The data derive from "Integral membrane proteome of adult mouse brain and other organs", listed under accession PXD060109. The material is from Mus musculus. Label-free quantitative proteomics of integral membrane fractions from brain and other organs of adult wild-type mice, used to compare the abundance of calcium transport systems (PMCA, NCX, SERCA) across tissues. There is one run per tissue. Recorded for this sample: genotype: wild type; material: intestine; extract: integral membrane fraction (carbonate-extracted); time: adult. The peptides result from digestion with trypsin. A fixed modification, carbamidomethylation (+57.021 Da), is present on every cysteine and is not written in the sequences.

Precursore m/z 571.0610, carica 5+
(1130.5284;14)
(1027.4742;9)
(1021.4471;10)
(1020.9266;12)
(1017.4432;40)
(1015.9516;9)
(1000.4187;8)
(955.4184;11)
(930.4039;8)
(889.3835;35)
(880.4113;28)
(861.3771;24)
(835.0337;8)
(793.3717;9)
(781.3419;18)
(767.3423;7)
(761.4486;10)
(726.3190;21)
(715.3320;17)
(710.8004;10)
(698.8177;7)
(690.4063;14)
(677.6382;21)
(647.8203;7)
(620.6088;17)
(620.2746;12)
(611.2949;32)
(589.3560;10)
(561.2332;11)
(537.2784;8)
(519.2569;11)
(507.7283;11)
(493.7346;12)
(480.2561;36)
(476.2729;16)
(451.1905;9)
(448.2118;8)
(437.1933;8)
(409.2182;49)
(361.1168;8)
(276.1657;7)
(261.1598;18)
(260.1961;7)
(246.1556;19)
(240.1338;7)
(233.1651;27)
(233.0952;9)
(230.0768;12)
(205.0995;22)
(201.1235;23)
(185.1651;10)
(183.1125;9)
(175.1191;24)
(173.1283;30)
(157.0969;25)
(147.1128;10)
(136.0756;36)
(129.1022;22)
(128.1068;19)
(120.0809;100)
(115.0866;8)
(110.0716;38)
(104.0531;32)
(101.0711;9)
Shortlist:
1. VTMDNFLTAHHEMGHIQYDMAYAR 99%
Mods: none
Calculated monoisotopic mass: 2850.2676 Da
Precursor mass error: +0.3 ppm
Bonds covered: 16 of 23
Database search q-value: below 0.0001
Assignments: {"y1 +R": 175.12, "y2 +A": 246.16, "y3 +Y": 409.22, "y4 +A": 480.26, "y5 +M": 611.29, "y6 +D": 726.32, "y7 +Y": 889.38, "y8 +Q": 1017.44, "y15+++": 620.27, "y17++ +TA": 1015.95, "y17+++": 677.64, "y18+++ +L": 715.33, "b2 +VT": 201.12, "b5 +MDN": 561.23, "b10": 1130.53, "b12++ +HE": 698.82, "b15++ +MGH": 861.38, "y8-NH3": 1000.42, "b2-H2O": 183.11, "a2": 173.13, "int(TM-CO)": 205.10, "int(DN)": 230.08, "int(TM)": 233.10, "int(FL-CO)": 233.17, "int(FL)": 261.16, "int(MDN)": 361.12, "imm(Q)": 101.07, "imm(M)": 104.05, "imm(H)": 110.07, "imm(F)": 120.08, "imm(Y)": 136.08, "y15+++ 13C": 620.61}